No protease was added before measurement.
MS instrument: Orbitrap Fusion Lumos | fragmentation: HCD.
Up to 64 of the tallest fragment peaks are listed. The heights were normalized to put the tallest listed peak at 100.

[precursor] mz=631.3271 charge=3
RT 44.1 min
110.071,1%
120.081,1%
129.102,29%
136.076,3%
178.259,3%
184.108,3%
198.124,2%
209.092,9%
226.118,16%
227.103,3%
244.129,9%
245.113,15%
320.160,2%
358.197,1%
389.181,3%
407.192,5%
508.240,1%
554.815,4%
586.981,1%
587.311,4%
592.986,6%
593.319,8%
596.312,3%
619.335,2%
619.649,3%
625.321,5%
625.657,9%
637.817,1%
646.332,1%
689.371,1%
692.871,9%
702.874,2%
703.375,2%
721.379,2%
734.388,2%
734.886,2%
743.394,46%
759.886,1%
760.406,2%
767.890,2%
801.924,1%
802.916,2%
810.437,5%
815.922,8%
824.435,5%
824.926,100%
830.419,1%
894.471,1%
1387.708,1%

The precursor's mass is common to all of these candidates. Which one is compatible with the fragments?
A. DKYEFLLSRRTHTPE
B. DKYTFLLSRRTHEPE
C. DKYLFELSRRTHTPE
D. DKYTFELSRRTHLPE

D, sequence DKYTFELSRRTHLPE. Matched b and y ions per candidate: 6 for A, 9 for B, 6 for C and 12 for D.

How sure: confident, 99%
Marked peaks: 824.926 y_13++; 743.394 y_12++; 226.118 b_2-H2O; 245.113 y_2; 244.129 b_2; 692.871 y_11++; 625.657 parent-NH3+++; 593.319 y_14+++ iso1; 815.922 b_13-NH3++; 592.986 y_14+++; 407.192 b_3; 625.321 parent-H2O+++; 824.435 b_13++; 554.815 y_9++; 136.076 Imm-Y; 389.181 b_3-H2O; 227.103 b_2-NH3; 619.335 y_10++; 767.890 b_12++; 734.886 y_12-NH3++; 734.388 y_6-H2O; 120.081 Imm-F; 110.071 Imm-H; 358.197 y_3; 508.240 b_4